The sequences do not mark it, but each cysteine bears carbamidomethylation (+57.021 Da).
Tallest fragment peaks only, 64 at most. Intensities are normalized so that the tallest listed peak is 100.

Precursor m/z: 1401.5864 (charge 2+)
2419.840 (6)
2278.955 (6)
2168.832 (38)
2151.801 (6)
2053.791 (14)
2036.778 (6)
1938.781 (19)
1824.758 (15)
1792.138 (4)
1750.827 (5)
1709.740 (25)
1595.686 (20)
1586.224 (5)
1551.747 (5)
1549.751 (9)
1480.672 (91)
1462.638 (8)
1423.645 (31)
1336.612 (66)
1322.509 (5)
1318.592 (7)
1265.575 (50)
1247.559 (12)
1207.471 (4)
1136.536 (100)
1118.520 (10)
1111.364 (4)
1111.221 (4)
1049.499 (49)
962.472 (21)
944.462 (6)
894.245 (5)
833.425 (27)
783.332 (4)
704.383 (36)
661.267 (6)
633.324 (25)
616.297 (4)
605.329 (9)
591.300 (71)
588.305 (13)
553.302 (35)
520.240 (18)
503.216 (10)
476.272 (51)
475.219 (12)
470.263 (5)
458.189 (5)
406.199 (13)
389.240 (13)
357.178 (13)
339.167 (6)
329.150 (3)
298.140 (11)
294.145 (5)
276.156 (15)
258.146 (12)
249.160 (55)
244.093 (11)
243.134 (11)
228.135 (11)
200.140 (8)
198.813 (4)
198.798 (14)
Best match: YLENLDDDDNDGSAESSEEIDSLEK, probability 99%
Modified residues: none; Chemical formula: C113H172N28O55; Error: +2.1 ppm; Bond coverage: 19 of 24; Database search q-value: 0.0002; Protein: NYN domain-containing protein (FUT82_03675, A0A0B7GZI4); Neutral mass: 2801.158 Da; Order taken from the database: Y1-E3, E24-K25
Peak identities: {"internal-NL-CO": 200.140, "internal-NL": 228.135, "internal-LE": 243.134, "internal-EN": 244.093, "a2": 249.160, "y2-H2O": 258.146, "y2": 276.156, "internal-LEN-H2O": 339.167, "internal-LEN": 357.178, "y3": 389.240, "b3": 406.199, "internal-NLDD": 458.189, "internal-LENL": 470.263, "y4": 476.272, "b4-NH3": 503.216, "b4": 520.240, "y5": 591.300, "a5": 605.329, "b5-NH3": 616.297, "b5": 633.324, "y6": 704.383, "y7": 833.425, "y8-H2O": 944.462, "y8": 962.472, "y9": 1049.499, "y10-H2O": 1118.520, "y10": 1136.536, "b10": 1207.471, "y11-H2O": 1247.559, "y11": 1265.575, "y12-H2O": 1318.592, "b11": 1322.509, "y12": 1336.612, "y13": 1423.645, "y14": 1480.672, "y15": 1595.686, "y16": 1709.740, "y17": 1824.758}

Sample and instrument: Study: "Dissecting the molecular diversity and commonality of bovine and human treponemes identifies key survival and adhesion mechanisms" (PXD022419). Sample conditions: organism: Treponema phagedenis; material: cell pellet. Digested with trypsin. Spectrometer: Q Exactive.